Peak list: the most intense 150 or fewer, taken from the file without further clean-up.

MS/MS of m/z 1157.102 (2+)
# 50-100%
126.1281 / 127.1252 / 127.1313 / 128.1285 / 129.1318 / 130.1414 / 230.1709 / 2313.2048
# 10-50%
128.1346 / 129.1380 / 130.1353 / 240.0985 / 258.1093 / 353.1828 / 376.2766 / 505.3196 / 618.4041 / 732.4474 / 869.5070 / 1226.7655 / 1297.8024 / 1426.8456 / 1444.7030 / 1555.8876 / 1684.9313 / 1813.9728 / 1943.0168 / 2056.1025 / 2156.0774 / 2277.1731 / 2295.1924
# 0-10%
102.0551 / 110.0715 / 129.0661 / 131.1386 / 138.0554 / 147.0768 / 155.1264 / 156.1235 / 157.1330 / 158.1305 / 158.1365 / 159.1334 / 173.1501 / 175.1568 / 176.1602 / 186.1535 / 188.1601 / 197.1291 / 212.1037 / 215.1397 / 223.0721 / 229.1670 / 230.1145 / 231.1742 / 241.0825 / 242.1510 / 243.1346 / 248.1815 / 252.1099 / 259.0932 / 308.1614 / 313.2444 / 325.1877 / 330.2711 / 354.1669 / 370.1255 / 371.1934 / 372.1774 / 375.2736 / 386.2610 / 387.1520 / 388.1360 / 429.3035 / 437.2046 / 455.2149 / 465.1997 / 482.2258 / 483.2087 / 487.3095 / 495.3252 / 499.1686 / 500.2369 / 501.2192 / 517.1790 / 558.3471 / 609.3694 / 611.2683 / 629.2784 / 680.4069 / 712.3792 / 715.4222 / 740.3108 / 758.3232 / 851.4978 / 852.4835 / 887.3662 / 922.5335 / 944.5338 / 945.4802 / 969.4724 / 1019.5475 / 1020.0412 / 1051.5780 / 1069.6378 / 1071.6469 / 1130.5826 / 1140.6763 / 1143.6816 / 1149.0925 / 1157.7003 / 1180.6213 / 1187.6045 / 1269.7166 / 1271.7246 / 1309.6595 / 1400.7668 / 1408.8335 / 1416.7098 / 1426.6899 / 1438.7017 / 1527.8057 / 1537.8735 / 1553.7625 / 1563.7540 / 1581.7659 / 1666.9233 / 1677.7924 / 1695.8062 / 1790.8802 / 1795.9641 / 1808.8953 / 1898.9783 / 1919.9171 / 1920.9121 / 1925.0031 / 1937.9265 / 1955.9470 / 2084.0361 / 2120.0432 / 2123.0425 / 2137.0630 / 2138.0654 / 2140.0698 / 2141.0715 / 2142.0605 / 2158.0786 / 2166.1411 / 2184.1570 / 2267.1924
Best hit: EQLEEEEEAK[+229.1629]HNLEK[+229.1629]
Estimated confidence: 0.99
Formula: C93[13C]8H163N23[15N]2O36; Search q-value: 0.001; Source protein: Myosin-9 (MYH9, P35579); Precursor neutral mass: 2312.189 Da
What each peak is:
ion	m/z
a1	102.0551
H immonium	110.0715
reporter ion	126.1281
reporter ion	127.1252
reporter ion	127.1313
reporter ion	128.1285
reporter ion	128.1346
reporter ion	129.1318
reporter ion	129.1380
reporter ion	130.1353
reporter ion	130.1414
reporter ion	131.1386
internal-LE-CO	215.1397
a2	230.1145
intact tag	230.1709
intact tag isotope	231.1742
b2-H2O	240.0985
b2-NH3	241.0825
internal-QL	242.1510
internal-LE	243.1346
internal-HN	252.1099
b2	258.1093
internal-EE	259.0932
b3-H2O	353.1828
b3-NH3	354.1669
internal-EEE-H2O	370.1255
b3	371.1934
internal-LEE	372.1774
y1	376.2766
internal-EEE	388.1360
internal-AK[+229.1629]	429.3035
b4-H2O	482.2258
b4-NH3	483.2087
y2-H2O	487.3095
internal-K[+229.1629]H	495.3252
b4	500.2369
internal-LEEE	501.2192
y2	505.3196
internal-EEEE	517.1790
internal-EAK[+229.1629]	558.3471
internal-K[+229.1629]HN	609.3694
b5-H2O	611.2683
y3	618.4041
b5	629.2784
internal-AK[+229.1629]HN	680.4069
y4-NH3	715.4222
y4	732.4474
b6-H2O	740.3108
b6	758.3232
y5-H2O	851.4978
y5-NH3	852.4835
y5	869.5070
b7	887.3662
b14^2+	969.4724
y13-H2O^2+	1019.5475
y13-H2O^2+ isotope	1020.0412
y6	1226.7655
y7	1297.8024
y8-H2O	1408.8335
a10	1416.7098
b10-H2O	1426.6899
y8	1426.8456
b10	1444.7030
y9-H2O	1537.8735
a11	1553.7625
y9	1555.8876
b11-H2O	1563.7540
b11	1581.7659
y10-H2O	1666.9233
b12-H2O	1677.7924
y10	1684.9313
b12	1695.8062
b13-H2O	1790.8802
y11-H2O	1795.9641
b13	1808.8953
y11	1813.9728
b14-H2O	1919.9171
b14-H2O isotope	1920.9121
y12-H2O	1925.0031
b14	1937.9265
y12	1943.0168
y13	2056.1025
y14-H2O	2166.1411
y14	2184.1570
parent	2313.2048

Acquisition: The biological material was derived from Homo sapiens. Experimental condition: strain: iPSC line with NKX2-1 GFP and SFTPC tdTomato reporters; material: iPSC-derived alveolar epithelial type 2 cells; genotype: doxycycline-inducible KRAS G12D in AAVS1; extract: whole proteome; tmt mix: doxycycline vs vehicle. Digestion enzyme: trypsin. The instrument was Q Exactive HF-X. The peak lists were processed by MaxQuant, which moves fragments of known charge to their 1+ m/z.